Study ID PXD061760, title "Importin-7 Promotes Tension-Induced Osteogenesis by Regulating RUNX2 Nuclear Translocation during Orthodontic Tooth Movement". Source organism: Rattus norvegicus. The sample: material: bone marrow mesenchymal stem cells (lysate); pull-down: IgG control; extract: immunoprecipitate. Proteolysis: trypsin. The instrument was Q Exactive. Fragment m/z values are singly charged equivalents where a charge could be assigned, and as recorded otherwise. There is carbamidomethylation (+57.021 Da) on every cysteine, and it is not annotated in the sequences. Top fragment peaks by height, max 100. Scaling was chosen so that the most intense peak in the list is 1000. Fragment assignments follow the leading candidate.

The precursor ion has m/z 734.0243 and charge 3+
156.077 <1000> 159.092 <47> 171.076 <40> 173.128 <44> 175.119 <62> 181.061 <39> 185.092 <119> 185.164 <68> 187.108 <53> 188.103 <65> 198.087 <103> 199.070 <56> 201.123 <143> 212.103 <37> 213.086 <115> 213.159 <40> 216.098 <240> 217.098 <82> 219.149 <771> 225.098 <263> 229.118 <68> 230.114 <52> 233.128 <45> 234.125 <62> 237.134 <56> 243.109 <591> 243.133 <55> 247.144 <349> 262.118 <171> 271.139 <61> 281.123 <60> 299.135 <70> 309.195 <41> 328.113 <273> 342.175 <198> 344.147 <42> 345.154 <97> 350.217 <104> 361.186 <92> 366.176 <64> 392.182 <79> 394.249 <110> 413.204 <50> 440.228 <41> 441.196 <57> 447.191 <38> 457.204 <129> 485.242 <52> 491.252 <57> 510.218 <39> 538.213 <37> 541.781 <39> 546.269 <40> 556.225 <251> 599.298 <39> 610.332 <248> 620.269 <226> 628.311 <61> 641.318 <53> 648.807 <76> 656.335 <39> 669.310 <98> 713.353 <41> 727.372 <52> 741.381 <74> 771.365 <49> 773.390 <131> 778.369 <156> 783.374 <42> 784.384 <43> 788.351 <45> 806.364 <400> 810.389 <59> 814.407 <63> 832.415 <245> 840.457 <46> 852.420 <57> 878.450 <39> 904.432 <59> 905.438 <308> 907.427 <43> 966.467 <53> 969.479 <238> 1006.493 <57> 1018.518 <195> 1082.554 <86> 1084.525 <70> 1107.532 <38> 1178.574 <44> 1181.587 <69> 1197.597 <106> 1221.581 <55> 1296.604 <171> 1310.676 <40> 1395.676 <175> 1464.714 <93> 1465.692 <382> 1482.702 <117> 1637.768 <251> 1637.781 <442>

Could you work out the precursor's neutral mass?
2199.051 Da [(m/z − 1.00728) × 3].

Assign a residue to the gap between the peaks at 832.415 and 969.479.
Delta = 137.064; match: histidine (H) (residue mass 137.059).

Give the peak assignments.
y1 +H (156.077) | y2 +S (243.109) | y3 +V (342.175) | y4 +D (457.204) | y5 +Y (620.269) | y7 +VI (832.415) | y8 +H (969.479) | y8++ (485.242) | y9 +L (1082.554) | y9++ (541.781) | y10 +D (1197.597) | y10++ (599.298) | y11 +L (1310.676) | y12++ +D (713.353) | y14 +PD (1637.781) | b2 +VF (247.144) | b3 +N (361.186) | y2-H2O (225.098) | y7-H2O (814.407) | y14-H2O++ (810.389) | a2 (219.149) | int PD-CO (185.092) | int VI-CO (185.164) | int VS (187.108) | int NT-CO (188.103) | int NT-H2O (198.087) | int DL-CO (201.123) | int PD (213.086) | int VI (213.159) | int NT (216.098) | int DL (229.118) | int FN-CO (234.125) | int HV (237.134) | int FN (262.118) | int PDD (328.113) | int DDL (344.147) | int LHV (350.217) | int DLH (366.176) | int IYD (392.182) | int PDDL (441.196) | int VIYD (491.252) | int PDDLD (556.225) | int PDDLDL (669.310)

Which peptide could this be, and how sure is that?
VFNTTPDDLDLHVIYDVSH
How sure: 0.99
Lower-ranked matches: none found

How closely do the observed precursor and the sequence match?
The theoretical value, m/z 734.0234, yields a relative error of +1.2 ppm.

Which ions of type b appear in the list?
b2 and b3.